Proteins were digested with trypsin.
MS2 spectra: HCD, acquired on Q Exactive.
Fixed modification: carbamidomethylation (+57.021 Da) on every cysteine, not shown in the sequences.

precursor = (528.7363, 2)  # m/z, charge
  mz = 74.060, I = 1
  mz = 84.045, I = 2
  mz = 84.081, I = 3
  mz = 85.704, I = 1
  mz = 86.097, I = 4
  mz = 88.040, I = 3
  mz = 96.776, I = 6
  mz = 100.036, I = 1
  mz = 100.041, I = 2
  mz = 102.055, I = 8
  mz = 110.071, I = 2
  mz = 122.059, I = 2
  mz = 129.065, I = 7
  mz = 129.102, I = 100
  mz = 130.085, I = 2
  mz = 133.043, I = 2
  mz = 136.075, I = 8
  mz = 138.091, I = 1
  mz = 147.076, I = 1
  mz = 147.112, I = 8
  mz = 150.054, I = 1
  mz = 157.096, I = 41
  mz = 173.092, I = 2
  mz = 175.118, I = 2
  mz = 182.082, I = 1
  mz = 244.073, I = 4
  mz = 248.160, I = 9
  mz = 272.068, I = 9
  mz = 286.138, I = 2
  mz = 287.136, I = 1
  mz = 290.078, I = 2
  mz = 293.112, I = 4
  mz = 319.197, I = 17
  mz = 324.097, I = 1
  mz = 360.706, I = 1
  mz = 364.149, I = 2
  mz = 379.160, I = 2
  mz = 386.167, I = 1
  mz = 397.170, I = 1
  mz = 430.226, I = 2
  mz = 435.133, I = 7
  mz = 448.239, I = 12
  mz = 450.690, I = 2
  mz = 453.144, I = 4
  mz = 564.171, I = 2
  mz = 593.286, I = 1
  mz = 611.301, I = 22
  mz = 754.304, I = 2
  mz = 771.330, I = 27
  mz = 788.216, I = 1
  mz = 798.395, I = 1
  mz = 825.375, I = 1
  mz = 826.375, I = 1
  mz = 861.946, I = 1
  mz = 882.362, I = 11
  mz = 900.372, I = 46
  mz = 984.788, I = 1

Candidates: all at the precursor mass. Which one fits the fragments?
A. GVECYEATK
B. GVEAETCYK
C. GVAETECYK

Select A (GVECYEATK). Matches among the b and y ions: 11 for A, 7 for B and 4 for C.

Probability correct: 99%
Peaks accounted for: immonium T = 74.060; immonium E-H2O = 84.045; immonium K-NH3 = 84.081; immonium E = 102.055; a(2) = 129.102; y(1)-NH3 = 130.085; immonium C(cam) = 133.043; immonium Y = 136.075; y(1) = 147.112; b(2) = 157.096; internal AT = 173.092; y(2) = 248.160; internal EC-H2O = 272.068; b(3) = 286.138; internal EC = 290.078; internal YE = 293.112; y(3) = 319.197; internal CY = 324.097; internal YEA = 364.149; y(6)^2 = 386.167; y(4)-H2O = 430.226; internal ECY-H2O = 435.133; y(4) = 448.239; y(7)^2 = 450.690; internal ECY = 453.144; y(5)-H2O = 593.286; y(5) = 611.301; y(6)-NH3 = 754.304; y(6) = 771.330; y(7)-H2O = 882.362; y(7) = 900.372